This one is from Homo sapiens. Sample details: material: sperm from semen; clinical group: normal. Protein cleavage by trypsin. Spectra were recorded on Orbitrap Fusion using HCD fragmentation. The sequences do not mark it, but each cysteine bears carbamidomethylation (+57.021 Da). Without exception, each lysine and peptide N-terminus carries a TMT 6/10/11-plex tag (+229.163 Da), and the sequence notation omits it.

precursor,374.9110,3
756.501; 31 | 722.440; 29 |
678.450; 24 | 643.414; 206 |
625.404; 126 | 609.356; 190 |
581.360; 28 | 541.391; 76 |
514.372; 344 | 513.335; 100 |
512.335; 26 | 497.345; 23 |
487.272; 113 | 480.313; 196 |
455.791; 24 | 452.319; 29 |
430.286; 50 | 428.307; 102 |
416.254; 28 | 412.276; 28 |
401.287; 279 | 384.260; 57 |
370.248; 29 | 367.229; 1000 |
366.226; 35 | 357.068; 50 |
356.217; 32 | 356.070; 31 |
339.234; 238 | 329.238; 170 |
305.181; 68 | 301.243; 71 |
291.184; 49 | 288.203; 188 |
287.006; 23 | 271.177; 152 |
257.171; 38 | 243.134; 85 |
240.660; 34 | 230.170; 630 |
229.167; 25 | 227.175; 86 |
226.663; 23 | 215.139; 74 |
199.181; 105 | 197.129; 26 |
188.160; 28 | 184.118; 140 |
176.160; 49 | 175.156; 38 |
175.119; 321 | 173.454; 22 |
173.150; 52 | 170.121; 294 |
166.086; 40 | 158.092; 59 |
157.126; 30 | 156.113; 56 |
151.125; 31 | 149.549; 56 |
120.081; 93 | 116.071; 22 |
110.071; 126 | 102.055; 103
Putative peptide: HLELLLR, 0.99
Modifications: only the fixed ones | Intensity explained: 72% | Bonds covered: 6 of 6 | Measured neutral mass: 1121.711 Da | Order not fixed by the main ion series: none
Peak annotations:
y1 175.119
y2 288.203
y3 401.287
y4 514.372
y5 643.414
y6 756.501
b1 367.229
b1++ 184.118
b2 480.313
b2++ 240.660
b3 609.356
b3++ 305.181
b4 722.440
y1-NH3 158.092
y2-NH3 271.177
y3-NH3 384.260
y4-NH3 497.345
y5-H2O 625.404
a1 339.234
a2 452.319
a3 581.360
int(LL-CO) 199.181
int(LE-CO) 215.139
int(LL) 227.175
int(LE) 243.134
int(LEL) 356.217
Imm-E 102.055
Imm-H 110.071
whole tag 230.170